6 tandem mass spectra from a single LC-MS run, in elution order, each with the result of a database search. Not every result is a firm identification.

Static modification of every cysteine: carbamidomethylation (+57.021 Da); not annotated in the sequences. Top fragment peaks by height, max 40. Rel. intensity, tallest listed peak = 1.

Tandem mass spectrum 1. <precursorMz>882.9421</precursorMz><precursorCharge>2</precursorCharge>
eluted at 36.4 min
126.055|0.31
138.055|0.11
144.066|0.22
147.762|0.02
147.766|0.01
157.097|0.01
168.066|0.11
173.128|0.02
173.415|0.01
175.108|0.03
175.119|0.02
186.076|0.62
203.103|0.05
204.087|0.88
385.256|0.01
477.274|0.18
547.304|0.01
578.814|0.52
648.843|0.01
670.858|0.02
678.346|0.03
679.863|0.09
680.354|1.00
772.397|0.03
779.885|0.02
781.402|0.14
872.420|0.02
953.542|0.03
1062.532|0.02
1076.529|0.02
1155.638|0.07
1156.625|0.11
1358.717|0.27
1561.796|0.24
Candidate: no peptide assigned

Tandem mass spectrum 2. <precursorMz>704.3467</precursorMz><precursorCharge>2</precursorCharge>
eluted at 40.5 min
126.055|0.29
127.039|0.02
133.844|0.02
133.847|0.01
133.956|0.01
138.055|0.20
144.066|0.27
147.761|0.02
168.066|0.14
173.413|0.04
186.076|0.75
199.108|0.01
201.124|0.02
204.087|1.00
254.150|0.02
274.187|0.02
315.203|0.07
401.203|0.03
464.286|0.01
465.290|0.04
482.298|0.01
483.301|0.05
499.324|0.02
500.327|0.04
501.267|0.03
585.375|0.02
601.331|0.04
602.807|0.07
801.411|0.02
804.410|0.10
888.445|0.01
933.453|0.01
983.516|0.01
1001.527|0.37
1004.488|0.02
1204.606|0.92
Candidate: LSAEPTEVR + O-linked sugar of composition HexNAc2 (+406.159 Da) (site open)
Chance of being right: 0.90
Fragment assignments: 204.087 ox HexNAc, 1204.606 Y1, 186.076 ox HexNAc-H2O, 1001.527 Y0, 144.066 ox HexNAc fragment, 138.055 ox HexNAc fragment, 168.066 ox HexNAc-2H2O, 602.807 Y1²⁺, 601.331 y5, 501.267 Y0²⁺, 401.203 b4, 801.411 y7, 254.150 b3-H2O, 274.187 y2, 201.124 b2, 199.108 internal PT, 888.445 y8

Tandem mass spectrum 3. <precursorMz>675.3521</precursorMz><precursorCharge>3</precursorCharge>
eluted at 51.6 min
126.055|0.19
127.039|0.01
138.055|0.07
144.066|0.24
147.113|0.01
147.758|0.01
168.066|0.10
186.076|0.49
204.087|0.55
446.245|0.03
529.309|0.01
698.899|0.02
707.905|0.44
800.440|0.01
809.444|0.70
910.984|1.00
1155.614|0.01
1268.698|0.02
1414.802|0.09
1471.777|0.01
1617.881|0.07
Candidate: no confident match

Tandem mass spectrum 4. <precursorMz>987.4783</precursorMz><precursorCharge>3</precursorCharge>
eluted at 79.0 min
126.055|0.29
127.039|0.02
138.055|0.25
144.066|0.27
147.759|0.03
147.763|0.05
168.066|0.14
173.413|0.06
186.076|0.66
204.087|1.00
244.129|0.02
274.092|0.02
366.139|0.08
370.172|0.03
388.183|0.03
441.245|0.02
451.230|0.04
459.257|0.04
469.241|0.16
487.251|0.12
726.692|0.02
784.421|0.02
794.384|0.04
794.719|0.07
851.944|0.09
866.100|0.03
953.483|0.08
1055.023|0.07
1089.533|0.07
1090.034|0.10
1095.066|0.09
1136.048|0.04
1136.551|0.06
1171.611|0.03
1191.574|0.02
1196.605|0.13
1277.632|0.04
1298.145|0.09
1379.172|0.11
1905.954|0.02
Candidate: unknown

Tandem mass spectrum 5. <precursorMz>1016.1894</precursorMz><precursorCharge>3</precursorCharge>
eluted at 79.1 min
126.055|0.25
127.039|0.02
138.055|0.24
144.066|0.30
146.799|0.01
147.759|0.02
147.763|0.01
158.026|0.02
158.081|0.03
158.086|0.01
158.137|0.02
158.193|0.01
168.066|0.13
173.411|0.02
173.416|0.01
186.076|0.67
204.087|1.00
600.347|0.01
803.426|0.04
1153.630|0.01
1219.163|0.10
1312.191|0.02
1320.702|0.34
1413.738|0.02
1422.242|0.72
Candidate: unassigned

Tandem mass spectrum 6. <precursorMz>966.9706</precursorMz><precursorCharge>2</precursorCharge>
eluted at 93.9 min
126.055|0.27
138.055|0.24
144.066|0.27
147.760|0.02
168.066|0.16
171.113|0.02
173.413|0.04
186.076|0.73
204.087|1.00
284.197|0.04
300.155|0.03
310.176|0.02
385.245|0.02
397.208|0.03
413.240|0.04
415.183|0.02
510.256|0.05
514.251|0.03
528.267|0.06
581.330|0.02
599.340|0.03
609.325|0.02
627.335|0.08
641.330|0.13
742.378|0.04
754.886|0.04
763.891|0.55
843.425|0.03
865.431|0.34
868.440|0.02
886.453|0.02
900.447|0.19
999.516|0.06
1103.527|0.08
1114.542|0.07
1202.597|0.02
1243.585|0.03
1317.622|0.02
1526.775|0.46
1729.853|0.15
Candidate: LGLEDVGTTPFSYK with O-linked sugar of composition HexNAc2 (+406.159 Da); the site is not settled
Chance of being right: 0.90
Fragment assignments: 204.087 ox HexNAc, 186.076 ox HexNAc-H2O, 763.891 Y0²⁺, 1526.775 Y0, 865.431 Y1²⁺, 144.066 ox HexNAc fragment, 138.055 ox HexNAc fragment, 900.447 y8, 168.066 ox HexNAc-2H2O, 1729.853 Y1, 641.330 y5, 627.335 b6, 1114.542 y10, 999.516 y9, 528.267 b5, 510.256 b5-H2O, 742.378 y6, 284.197 b3, 413.240 b4, 599.340 a6, 843.425 y7, 397.208 y3, 1243.585 y11, 300.155 internal GLE, 415.183 internal GLED, 310.176 y2, 609.325 b6-H2O, 171.113 b2, 868.440 b9-H2O, 385.245 a4, 886.453 b9

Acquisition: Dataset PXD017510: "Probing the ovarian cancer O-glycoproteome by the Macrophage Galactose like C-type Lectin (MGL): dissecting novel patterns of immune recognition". In terms of species, the sample is from Homo sapiens. Sample details: strain: OVCAR-3; material: secretome (conditioned culture medium); genotype: COSMC knockout (SimpleCell); medium: RPMI 1640 with 10% fetal calf serum; health: ovarian cancer; extract: VVA lectin weak affinity chromatography Tn-glycopeptide enrichment. Digestion enzyme: trypsin. The mass spectrometer used was Orbitrap Fusion, with HCD as the fragmentation method.